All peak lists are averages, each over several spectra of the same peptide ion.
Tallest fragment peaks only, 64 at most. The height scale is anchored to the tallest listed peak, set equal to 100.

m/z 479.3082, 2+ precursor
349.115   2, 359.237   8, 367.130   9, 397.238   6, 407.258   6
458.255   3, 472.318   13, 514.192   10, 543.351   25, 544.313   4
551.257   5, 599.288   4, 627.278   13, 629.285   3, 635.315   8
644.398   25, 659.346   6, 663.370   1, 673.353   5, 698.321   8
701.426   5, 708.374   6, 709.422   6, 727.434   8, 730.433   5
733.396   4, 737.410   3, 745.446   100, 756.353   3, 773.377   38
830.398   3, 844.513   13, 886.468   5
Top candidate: LVTTAIAIR (prob. 99%)
Mods: none | Elemental formula: C43H80N12O12 | Calculated mass: 956.6019 Da | Backbone bonds with an ion: 6 of 8 | Stretches of unproven order: A7-R9
Fragment ions:
| m/z | ion |
|---|---|
| 745.45 | y7 |
| 543.35 | y5 |
| 644.40 | y6 |
| 472.32 | y4 |
| 844.51 | y8 |
| 359.24 | y3 |
| 727.43 | y7-H2O |
| 397.24 | b4-H2O |

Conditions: Species sampled: Zea mays. Which fragmentation method? CID.